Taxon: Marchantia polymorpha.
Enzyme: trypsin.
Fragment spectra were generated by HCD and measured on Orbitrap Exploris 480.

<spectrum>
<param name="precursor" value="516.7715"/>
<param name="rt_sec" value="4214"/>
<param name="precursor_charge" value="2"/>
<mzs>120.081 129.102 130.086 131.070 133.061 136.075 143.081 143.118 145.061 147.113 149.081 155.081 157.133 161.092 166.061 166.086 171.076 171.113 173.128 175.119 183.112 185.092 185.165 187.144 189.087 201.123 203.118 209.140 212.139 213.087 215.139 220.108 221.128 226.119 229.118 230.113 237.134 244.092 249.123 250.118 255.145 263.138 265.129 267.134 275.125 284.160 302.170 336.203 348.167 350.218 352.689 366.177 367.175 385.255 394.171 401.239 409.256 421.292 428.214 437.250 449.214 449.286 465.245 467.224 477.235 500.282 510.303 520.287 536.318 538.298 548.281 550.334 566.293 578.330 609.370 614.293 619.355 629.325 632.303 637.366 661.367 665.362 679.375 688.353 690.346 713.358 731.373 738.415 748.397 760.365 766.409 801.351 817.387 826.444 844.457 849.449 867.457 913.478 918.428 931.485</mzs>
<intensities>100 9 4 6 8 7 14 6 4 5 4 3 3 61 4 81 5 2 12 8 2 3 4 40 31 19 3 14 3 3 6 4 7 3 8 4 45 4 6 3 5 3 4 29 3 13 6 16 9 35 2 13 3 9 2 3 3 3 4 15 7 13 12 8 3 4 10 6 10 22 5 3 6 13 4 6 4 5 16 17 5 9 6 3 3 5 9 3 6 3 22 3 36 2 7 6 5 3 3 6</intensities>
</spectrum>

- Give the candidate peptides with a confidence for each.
  TSIVHVETF
Conf.: confident

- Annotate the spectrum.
  - imm F, 120.081
- y1, 166.086
- a2, 161.092
- VH internal, 237.134
- IVH internal, 350.218
- b2, 189.087
- y2, 267.134
- b5, 538.298
- b7, 766.409
- SI internal, 201.123
- b6, 637.366
- VHV internal, 336.203
- y5, 632.303
- SIVH internal, 437.250
- VH-CO internal, 209.140
- IVHV internal, 449.286
- HVE internal, 366.177
- b3-H2O, 284.160
- VHVE internal, 465.245
- SI-CO internal, 173.128
- a5, 510.303
- HVE-H2O internal, 348.167
- y6, 731.373
- HVET internal, 467.224
- VE internal, 229.118
- y7, 844.457
- y8, 931.485
- b8-H2O, 849.449
- y2-H2O, 249.123
- b5-H2O, 520.287
- b7-H2O, 748.397
- y5-H2O, 614.293
- b3, 302.170
- b2-H2O, 171.076
- b8, 867.457
- y6-H2O, 713.358
- a6, 609.370
- b6-H2O, 619.355
- a7, 738.415
- y8-H2O, 913.478
- b4, 401.239
- y4-H2O, 477.235
- SI-H2O internal, 183.112
- y7-H2O, 826.444

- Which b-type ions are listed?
  b2, b3, b4, b5, b6, b7 and b8.

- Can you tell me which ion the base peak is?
  That's imm F at m/z 120.081, in other words the immonium ion of phenylalanine.